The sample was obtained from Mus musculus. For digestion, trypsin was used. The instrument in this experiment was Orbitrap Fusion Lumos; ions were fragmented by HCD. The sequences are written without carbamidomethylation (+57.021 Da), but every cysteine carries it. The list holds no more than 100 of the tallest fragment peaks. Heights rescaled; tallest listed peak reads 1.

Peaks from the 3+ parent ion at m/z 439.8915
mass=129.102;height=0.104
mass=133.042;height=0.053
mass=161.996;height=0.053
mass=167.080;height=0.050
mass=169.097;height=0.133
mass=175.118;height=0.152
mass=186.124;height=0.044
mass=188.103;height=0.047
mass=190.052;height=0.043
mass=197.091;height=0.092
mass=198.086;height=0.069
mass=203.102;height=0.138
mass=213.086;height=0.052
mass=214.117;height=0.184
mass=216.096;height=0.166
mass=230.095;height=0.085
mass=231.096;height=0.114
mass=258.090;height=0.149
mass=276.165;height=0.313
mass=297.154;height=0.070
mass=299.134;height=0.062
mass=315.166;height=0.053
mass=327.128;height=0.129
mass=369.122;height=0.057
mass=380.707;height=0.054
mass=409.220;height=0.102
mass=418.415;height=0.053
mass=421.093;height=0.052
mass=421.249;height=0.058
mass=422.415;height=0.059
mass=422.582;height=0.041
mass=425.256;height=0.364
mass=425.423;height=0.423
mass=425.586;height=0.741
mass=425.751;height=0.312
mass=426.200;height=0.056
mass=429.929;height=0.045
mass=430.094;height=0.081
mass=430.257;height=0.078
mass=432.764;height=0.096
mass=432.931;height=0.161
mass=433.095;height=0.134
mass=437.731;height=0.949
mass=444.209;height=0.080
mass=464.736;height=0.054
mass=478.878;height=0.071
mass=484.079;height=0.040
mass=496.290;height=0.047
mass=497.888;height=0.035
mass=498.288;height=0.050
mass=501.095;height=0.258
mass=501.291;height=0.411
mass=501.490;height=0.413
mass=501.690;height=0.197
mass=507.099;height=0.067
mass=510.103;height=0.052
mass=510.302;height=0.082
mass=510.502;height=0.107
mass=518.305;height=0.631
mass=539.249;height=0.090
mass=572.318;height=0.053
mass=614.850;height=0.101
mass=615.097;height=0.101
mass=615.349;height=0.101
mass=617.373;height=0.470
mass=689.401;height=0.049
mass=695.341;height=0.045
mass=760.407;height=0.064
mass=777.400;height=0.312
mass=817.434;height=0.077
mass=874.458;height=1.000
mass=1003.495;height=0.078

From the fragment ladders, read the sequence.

The precursor at m/z 439.8915 with charge 3+ has a neutral mass of 1316.653 Da.

In the y series, reading runs from the C-terminus and begins at water plus a proton (19.018):
y1 175.118: +156.100 = R
y2 276.165: +101.047 = T
y(n) 518.305: +242.140 = a gap (could be E + L/I, or K + N, in either order)
y(n) 617.373: +99.068 = V
y(n) 777.400: +160.027 = C(+57.02)
y(n) 874.458: +97.058 = P
y(n) 1003.495: +129.037 = E
Intact peptide (MH+) less the final y ion: 314.16 = a gap (could be K + W, in either order)

Here is the b series, read from the N-terminus and starting from a proton (1.007):
b2 214.117: +213.110 = a gap (could be G + R, or N + V, in either order)
b3 315.166: +101.049 = T
b4 444.209: +129.043 = E

These steps get as far as <gap 213.110>TEPCV<gap 242.140>TR, leaving the gaps open.

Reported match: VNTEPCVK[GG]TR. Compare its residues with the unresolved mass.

213.110 = VN (calculated 213.111)
242.140 = K[GG] (calculated 242.138)
Whole peptide: calculated 1316.651 Da, measured 1316.653.

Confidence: 99%
Peak annotations: y1 175.118, y2 276.165, y3 518.305, y4 617.373, y5 777.400, y6 874.458, y6++ 437.731, y7 1003.495, b2 214.117, b3 315.166, b4 444.209, b2-NH3 197.091, b3-H2O 297.154, b4-H2O 426.200, a2 186.124, imm(C(cam)) 133.042